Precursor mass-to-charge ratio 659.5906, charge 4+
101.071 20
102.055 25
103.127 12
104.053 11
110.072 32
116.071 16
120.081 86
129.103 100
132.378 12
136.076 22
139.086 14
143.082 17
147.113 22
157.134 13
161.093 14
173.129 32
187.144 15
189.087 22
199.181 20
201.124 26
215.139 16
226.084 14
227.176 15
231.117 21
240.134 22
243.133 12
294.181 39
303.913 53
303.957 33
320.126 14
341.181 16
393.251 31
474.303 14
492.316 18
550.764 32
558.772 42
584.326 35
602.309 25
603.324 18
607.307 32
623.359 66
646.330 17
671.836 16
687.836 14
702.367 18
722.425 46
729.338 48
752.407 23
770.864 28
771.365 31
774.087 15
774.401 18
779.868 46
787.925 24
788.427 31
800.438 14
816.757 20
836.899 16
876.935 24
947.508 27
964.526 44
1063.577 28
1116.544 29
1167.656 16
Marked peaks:
  147.113 y1 +K
  294.181 y2 +F
  393.251 y3 +V
  492.316 y4 +V
  623.359 y5 +M
  722.425 y6 +V
  964.526 y8 +NQ
  550.764 b10++
  607.307 b11++ +L
  671.836 b12++ +E
  729.338 b13++ +D
  779.868 b14++ +T
  129.103 y1-H2O
  947.508 y8-NH3
  143.082 b3-H2O++
  770.864 b14-H2O++
  771.365 b14-NH3++
  101.071 immonium Q
  102.055 immonium E
  104.053 immonium M
  120.081 immonium F
ID: KSSKNPEEAELEDTLNQVMVVFK (prob. 99%)
Mods: none
Formula: C114H187N29O40S
Monoisotopic mass: 2634.3211 Da
Precursor error: +4.6 ppm
Explained intensity: 47%
Cleavages seen: 12 of 22
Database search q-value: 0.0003
Species: Mus musculus
Precursor neutral mass: 2634.333 Da
Residues the ladder does not order: K1-E10, N16-Q17

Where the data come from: The sample is from Mus musculus. The sample: genotype: wild type; health: healthy. enzyme=trypsin. The measurements used Q Exactive HF-X as the mass spectrometer and HCD for fragmentation.